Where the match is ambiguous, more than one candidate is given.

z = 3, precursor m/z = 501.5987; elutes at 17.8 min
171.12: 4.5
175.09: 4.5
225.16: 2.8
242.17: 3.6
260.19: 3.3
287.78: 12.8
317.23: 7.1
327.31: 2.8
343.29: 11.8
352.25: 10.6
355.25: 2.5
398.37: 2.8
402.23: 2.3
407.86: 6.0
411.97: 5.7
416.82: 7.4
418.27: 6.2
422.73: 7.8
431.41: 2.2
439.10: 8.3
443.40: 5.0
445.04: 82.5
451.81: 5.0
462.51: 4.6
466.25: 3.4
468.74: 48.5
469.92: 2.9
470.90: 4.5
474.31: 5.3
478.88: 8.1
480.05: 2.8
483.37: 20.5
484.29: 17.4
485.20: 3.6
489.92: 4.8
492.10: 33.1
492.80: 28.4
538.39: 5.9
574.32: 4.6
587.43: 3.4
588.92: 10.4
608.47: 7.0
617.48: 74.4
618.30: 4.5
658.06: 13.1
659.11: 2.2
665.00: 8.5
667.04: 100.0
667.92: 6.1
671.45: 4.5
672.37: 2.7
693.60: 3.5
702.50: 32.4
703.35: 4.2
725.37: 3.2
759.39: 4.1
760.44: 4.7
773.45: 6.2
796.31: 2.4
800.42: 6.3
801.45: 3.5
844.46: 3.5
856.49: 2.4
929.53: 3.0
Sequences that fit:
- VAVGTEN(deam)KEGVKDR [fairly confident]
PTMs: deamidation on N7; Elemental formula: C62H107N19O24; Explained intensity: 62%; Cleavages seen: 9 of 13; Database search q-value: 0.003; Order taken from the database: E6-K8, G10-V11, K12-D13
Fragment matches: 175.09 -> y1, 418.27 -> y3, 574.32 -> y5, 287.78 -> y5^2, 352.25 -> y6^2, 538.39 -> y9^2, 588.92 -> y10^2, 617.48 -> y11^2, 667.04 -> y12^2, 445.04 -> y12^3, 702.50 -> y13^2, 468.74 -> y13^3, 171.12 -> b2, 327.31 -> b4, 800.42 -> b8, 929.53 -> b9, 665.00 -> b13^2, 658.06 -> y12-18^2, 439.10 -> y12-18^3, 242.17 -> a3, 801.45 -> b8 isotope

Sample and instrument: Proteolysis: trypsin. Instrument and fragmentation method: LTQ Orbitrap Velos, CID. Fragment m/z values are accurate only to about 0.5.